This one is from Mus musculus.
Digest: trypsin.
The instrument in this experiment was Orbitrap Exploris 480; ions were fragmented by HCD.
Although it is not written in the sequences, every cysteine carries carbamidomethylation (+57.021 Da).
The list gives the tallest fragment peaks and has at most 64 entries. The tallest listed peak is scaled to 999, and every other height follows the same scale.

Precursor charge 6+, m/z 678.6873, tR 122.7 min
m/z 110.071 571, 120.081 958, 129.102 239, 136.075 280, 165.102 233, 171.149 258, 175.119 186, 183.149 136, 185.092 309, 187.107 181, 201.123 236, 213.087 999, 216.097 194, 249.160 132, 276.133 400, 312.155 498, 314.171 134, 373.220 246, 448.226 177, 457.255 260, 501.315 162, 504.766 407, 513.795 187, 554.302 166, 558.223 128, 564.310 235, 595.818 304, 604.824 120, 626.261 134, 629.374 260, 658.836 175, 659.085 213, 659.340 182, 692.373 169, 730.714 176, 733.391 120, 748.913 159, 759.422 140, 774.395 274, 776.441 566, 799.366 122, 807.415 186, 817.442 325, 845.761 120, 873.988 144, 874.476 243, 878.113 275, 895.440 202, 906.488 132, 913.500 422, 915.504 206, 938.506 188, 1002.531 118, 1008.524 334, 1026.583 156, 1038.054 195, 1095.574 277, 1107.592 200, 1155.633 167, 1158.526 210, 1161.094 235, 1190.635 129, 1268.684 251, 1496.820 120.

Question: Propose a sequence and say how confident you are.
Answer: FQQAPHSVLVTNIPDVMDAQELHDILEIHFQKPTR
Est. probability: 0.99

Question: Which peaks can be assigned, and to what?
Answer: y(1)+ = 175.119 | y(3)+ = 373.220 | y(4)+ = 501.315 | y(5)+ = 629.374 | y(6)+ = 776.441 | y(7)+ = 913.500 | y(7)++ = 457.255 | y(8)+ = 1026.583 | y(8)++ = 513.795 | y(9)+ = 1155.633 | y(12)+ = 1496.820 | y(12)++ = 748.913 | y(13)++ = 817.442 | y(14)++ = 873.988 | y(15)++ = 938.506 | y(16)++ = 1002.531 | y(17)++ = 1038.054 | y(17)+++ = 692.373 | y(18)++ = 1095.574 | y(18)+++ = 730.714 | y(19)++ = 1161.094 | y(19)+++ = 774.395 | y(20)+++ = 807.415 | y(21)+++ = 845.761 | y(22)+++ = 878.113 | b(2)+ = 276.133 | b(8)+ = 895.440 | b(8)++ = 448.226 | b(9)+ = 1008.524 | b(9)++ = 504.766 | b(10)+ = 1107.592 | b(10)++ = 554.302 | b(11)++ = 604.824 | y(6)-NH3+ = 759.422 | b(11)-H2O+ = 1190.635 | b(11)-H2O++ = 595.818 | internal PD-CO = 185.092 | internal SV = 187.107 | internal VT = 201.123 | internal PD = 213.087 | internal TN = 216.097 | internal PDV = 312.155 | internal PDVMD = 558.223 | imm(H) = 110.071 | imm(F) = 120.081

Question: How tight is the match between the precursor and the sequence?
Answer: m/z calculated: 678.6862. Resulting error: +1.6 ppm.

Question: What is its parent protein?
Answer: Interferon-induced 35 kDa protein homolog (Ifi35, Q9D8C4), residues 226 to 260.

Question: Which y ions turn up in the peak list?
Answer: y1, y3, y4, y5, y6, y7, y8, y9, y12, y13, y14, y15, y16, y17, y18, y19, y20, y21 and y22.